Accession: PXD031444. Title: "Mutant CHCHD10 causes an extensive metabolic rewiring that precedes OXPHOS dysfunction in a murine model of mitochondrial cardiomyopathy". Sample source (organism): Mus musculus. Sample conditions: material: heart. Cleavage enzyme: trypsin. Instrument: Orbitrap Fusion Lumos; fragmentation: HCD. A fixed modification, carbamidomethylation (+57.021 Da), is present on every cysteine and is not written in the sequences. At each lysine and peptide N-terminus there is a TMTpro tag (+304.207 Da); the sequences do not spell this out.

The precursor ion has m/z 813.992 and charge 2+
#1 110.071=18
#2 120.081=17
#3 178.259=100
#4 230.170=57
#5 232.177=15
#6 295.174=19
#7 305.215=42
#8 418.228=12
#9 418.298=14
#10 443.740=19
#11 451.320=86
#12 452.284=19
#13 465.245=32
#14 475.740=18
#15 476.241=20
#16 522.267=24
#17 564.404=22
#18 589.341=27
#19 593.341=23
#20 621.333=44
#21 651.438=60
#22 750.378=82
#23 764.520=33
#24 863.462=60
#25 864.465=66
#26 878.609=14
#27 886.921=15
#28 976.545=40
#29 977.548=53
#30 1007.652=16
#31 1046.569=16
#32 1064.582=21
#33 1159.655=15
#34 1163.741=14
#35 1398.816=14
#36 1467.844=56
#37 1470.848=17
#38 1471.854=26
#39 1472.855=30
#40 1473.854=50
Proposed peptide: CGVEIISLK
Confidence: very strong
Close rivals: -
Elemental formula: C60[13C]14H129N13[15N]4O20S; Matched intensity: 46%; Bonds covered: 8 of 8; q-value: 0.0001; Species: Mus musculus; Observed mass: 1625.969 Da
Marked peaks: {"y1": 451.320, "b4": 750.378, "b5 M+1": 864.465, "y3": 651.438, "b5": 863.462, "b3": 621.333, "whole tag": 305.215, "b6": 976.545, "y4": 764.520, "b1": 465.245, "b2": 522.267, "a3": 593.341, "y2": 564.404}